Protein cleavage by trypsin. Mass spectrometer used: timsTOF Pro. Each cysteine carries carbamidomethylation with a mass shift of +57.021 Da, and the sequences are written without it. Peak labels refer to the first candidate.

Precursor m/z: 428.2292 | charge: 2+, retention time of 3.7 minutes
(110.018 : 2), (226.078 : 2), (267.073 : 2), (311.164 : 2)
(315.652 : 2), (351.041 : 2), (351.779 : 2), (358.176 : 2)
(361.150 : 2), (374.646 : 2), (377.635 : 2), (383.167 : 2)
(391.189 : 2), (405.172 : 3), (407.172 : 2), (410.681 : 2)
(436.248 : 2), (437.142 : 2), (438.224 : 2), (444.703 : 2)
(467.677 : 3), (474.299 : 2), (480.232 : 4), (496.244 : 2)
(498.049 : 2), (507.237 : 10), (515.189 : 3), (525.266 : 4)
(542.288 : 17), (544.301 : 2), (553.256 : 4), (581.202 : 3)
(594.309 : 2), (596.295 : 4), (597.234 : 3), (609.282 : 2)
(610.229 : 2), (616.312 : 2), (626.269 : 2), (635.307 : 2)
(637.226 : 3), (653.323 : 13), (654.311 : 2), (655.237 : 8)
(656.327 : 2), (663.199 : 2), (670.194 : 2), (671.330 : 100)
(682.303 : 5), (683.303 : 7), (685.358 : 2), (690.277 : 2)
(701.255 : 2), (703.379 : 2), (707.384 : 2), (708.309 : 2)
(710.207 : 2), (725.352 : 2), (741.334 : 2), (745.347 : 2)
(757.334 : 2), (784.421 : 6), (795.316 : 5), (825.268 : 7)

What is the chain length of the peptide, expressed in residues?
It contains 8 residues.

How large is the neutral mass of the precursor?
The value is 854.444 Da, the product of (m/z − 1.00728) and 2.

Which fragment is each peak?
671.330 is y6, 542.288 is y5, 653.323 is y6-18, 784.421 is y7, 525.266 is b5, 654.311 is y6-17

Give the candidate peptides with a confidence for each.
* AIENPPSK	0.90

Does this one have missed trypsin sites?
None were missed.

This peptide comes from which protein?
RRM domain-containing protein (PDIGIT_LOCUS1746, A0A9W4U3T0), residues 267 to 274.

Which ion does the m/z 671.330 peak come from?
m/z 671.330 is y6: the last 6 residues (ENPPSK), charge 1+.